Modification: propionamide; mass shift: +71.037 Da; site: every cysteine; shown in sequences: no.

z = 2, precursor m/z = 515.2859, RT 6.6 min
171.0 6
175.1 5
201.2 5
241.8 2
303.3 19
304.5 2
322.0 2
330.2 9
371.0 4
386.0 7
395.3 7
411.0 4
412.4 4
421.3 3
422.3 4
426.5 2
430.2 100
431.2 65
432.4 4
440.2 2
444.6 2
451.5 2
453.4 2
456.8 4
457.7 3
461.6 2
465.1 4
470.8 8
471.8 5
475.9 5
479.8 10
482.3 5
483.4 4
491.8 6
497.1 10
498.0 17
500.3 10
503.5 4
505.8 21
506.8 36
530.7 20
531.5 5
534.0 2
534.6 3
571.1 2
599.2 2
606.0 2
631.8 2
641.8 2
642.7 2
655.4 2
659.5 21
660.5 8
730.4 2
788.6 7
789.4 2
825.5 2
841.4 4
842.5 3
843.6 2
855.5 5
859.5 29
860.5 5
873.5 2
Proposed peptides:
1) AVAEEVKQR (very strong, 99%)
Formula: C43H76N14O15 | Theoretical neutral mass: 1028.5615 Da | Error: -4.1 ppm | Intensity explained: 47% | From protein: Protein translocase subunit SecA (secA, A0A4P9CCC2) | Residues: 432-440 | Organism: Eubacterium maltosivorans | Neutral mass: 1028.557 Da | Order not shown by the fragments: none
Marked peaks: 175.1 = y1+, 303.3 = y2+, 530.7 = y4+, 659.5 = y5+, 330.2 = y5++, 788.6 = y6+, 859.5 = y7+, 430.2 = y7++, 479.8 = y8++, 500.3 = b5+, 599.2 = b6+, 855.5 = b8+, 482.3 = b5-H2O+, 531.5 = y4+ iso1, 660.5 = y5+ iso1, 860.5 = y7+ iso1

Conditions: The origin of the sample is Eubacterium maltosivorans. Eubacterium maltosivorans, a human intestinal acetogen, was grown on lactate plus acetate, on H2/CO2, or on glucose to find proteins involved in lactate use and in the Wood-Ljungdahl pathway. Cell proteomes from each growth condition (three biological replicates each) were compared. Experimental condition: material: cells; time: late exponential phase. Proteolysis was carried out with trypsin. Instrument: LTQ Orbitrap (fragmentation by CID). Low-resolution MS/MS; allow 0.5 m/z on fragment masses.